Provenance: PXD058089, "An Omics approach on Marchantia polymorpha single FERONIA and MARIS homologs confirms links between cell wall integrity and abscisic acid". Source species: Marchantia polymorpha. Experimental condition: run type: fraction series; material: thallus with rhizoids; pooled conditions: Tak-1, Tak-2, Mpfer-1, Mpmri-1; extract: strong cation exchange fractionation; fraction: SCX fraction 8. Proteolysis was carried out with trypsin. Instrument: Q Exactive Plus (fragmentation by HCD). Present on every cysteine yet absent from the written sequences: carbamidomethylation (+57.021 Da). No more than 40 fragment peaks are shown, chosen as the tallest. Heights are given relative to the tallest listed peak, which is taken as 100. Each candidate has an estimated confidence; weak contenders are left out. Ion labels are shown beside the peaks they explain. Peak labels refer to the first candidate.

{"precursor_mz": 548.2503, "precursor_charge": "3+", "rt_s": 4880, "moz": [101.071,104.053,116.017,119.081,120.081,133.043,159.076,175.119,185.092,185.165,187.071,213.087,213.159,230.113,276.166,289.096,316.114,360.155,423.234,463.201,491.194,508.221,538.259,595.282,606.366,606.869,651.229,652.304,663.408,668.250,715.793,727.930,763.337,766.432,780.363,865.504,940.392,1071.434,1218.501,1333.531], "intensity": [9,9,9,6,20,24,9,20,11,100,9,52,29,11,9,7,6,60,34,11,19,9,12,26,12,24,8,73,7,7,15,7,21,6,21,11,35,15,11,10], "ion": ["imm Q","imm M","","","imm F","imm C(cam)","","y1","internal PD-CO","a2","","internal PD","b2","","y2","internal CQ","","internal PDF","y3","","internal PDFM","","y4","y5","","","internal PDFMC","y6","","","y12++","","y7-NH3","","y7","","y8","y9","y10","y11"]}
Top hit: VIPDFMCQGGDFTR
Reliability: 99%
Chemical formula: C71H107N19O22S2; Matched intensity: 82%; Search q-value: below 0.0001; Taxon: Marchantia polymorpha; Precursor neutral mass: 1641.729 Da